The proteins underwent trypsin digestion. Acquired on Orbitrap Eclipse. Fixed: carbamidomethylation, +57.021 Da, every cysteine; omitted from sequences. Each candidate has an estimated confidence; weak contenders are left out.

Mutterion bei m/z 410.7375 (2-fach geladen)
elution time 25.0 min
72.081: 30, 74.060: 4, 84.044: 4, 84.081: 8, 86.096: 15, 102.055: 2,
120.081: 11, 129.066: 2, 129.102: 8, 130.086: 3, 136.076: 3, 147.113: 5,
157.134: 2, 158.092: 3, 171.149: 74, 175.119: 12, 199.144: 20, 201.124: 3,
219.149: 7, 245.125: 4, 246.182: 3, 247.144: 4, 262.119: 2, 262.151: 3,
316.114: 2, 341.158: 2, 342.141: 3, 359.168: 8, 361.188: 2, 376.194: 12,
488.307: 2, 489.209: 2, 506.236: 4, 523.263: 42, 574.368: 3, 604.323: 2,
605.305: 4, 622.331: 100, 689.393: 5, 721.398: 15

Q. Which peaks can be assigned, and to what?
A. 175.119 [y_1], 262.151 [y_2], 376.194 [y_3], 523.263 [y_4], 622.331 [y_5], 721.398 [y_6], 199.144 [b_2], 158.092 [y_1-NH3], 245.125 [y_2-NH3], 359.168 [y_3-NH3], 506.236 [y_4-NH3], 604.323 [y_5-H2O], 605.305 [y_5-NH3], 171.149 [a_2], 219.149 [internal VF-CO], 247.144 [internal VF], 262.119 [internal FN], 361.188 [internal VFN], 72.081 [Imm-V], 120.081 [Imm-F]

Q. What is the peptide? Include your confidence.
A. VVVFNSR
Reliability: 0.99

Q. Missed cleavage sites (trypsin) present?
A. Zero.